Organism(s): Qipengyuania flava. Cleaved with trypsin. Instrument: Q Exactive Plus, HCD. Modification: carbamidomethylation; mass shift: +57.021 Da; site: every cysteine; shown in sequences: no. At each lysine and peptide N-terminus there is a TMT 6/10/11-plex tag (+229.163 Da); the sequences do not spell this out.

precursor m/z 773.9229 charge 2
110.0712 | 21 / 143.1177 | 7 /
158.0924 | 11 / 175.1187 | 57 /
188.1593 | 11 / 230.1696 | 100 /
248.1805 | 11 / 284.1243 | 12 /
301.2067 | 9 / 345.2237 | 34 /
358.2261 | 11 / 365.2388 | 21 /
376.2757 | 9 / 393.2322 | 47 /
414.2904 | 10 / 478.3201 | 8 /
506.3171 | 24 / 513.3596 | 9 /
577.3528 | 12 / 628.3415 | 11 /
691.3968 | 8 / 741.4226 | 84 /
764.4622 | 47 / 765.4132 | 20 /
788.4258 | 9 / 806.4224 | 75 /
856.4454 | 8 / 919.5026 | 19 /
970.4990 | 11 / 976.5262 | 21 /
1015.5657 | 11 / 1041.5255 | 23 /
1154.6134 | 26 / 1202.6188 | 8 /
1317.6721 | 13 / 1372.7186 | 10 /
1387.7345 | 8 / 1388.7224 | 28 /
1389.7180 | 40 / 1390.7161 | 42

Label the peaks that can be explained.
m/z 230.1696: tag ion
m/z 741.4226: y7
m/z 806.4224: b5
m/z 175.1187: y1
m/z 393.2322: b1
m/z 345.2237: y3
m/z 1154.6134: y11
m/z 506.3171: b2
m/z 1041.5255: y10
m/z 365.2388: a1
m/z 976.5262: b7
m/z 765.4132: precursor-NH3 2+
m/z 919.5026: b6
m/z 577.3528: b3
m/z 284.1243: int GPE
m/z 970.4990: y9
m/z 158.0924: y1-NH3
m/z 628.3415: y6
m/z 1372.7186: b11
m/z 691.3968: b4
m/z 1202.6188: b9
m/z 856.4454: y8
m/z 478.3201: a2

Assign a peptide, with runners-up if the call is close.
YLANDLGPEGIR
Estimated probability: 99%

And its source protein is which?
Enoyl-[acyl-carrier-protein] reductase [NADH] (D0Y83_11490, A0A5P6NCR5), residues 172 to 183.

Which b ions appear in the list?
b1, b2, b3, b4, b5, b6, b7, b9 and b11.

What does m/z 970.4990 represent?
The peak at m/z 970.4990 comes from y9, that is, the last 9 residues (NDLGPEGIR), charge 1+.